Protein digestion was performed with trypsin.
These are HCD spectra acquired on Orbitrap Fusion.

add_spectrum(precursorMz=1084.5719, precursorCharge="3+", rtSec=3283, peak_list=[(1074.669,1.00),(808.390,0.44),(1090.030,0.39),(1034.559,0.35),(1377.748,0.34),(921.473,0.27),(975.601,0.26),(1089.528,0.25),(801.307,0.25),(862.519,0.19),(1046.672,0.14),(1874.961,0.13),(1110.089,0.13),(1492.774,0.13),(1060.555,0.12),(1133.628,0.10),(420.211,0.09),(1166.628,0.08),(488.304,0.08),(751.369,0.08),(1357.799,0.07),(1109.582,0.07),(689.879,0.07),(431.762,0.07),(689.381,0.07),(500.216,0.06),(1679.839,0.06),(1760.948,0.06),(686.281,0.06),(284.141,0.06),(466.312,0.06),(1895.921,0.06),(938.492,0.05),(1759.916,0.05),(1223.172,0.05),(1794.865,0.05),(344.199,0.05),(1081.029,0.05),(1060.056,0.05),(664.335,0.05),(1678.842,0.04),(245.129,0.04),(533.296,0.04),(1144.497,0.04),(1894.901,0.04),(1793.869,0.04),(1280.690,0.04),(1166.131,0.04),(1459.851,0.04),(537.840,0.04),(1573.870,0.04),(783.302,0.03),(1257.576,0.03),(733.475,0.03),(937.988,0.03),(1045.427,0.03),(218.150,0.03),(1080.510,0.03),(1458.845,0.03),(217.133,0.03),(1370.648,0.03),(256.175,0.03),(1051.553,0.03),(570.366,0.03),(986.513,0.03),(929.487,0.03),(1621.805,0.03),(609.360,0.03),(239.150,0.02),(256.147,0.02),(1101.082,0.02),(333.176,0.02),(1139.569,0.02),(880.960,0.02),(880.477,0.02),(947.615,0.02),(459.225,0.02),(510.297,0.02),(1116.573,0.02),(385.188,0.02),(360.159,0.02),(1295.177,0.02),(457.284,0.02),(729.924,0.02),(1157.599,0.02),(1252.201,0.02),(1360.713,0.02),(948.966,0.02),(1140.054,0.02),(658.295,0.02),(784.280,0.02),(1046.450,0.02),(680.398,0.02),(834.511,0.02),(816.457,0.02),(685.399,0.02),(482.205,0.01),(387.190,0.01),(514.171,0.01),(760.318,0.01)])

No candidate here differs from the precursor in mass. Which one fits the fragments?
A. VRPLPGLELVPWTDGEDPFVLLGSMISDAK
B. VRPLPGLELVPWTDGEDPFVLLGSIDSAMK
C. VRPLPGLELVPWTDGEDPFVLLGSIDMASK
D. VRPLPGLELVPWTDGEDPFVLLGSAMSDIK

A

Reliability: 0.99
Marked peaks: internal PF-CO at 217.13; y2 at 218.15; b2-NH3 at 239.15; internal PF at 245.13; internal PW-CO at 256.15; b2 at 256.18; internal PW at 284.14; y3 at 333.18; internal PFV at 344.20; internal DPF at 360.16; internal PWT at 385.19; internal ISDA at 387.19; y4 at 420.21; b8^2+ at 431.76; internal PFVL at 457.28; internal DPFV at 459.23; b4 at 466.31; b9^2+ at 488.30; internal PWTD at 500.22; internal PGLEL at 510.30; y5 at 533.30; b10^2+ at 537.84; internal PFVLL at 570.37; internal PGLELV at 609.36; y6 at 664.34; internal PWTDGE at 686.28; y13^2+ at 689.38; y13^2+ isotope at 689.88; b13^2+ at 729.92; b7 at 733.48; y7 at 751.37; y8 at 808.39; b8 at 862.52; b16^2+ at 880.48; y9 at 921.47; b17-NH3^2+ at 929.49; b17^2+ at 937.99; b17^2+ isotope at 938.49; b9 at 975.60; b18^2+ at 986.51; y10 at 1034.56; a10 at 1046.67; y29^3+ at 1051.55; b19^2+ at 1060.06; b19^2+ isotope at 1060.56; b10 at 1074.67; y20-H2O^2+ at 1080.51; y20-NH3^2+ at 1081.03; y20^2+ at 1089.53; y20^2+ isotope at 1090.03; b20-NH3^2+ at 1101.08; b20^2+ at 1109.58; b20^2+ isotope at 1110.09; y11 at 1133.63; b21-NH3^2+ at 1157.60; b21^2+ at 1166.13; b21^2+ isotope at 1166.63; y12 at 1280.69; b12 at 1357.80; y13-NH3 at 1360.71; y13 at 1377.75; b13 at 1458.85; b13 isotope at 1459.85; y14 at 1492.77; b14 at 1573.87; y15 at 1621.81; y16 at 1678.84; y16 isotope at 1679.84; b16 at 1759.92; y17 at 1793.87; y17 isotope at 1794.87; b17 at 1874.96; y18 at 1894.90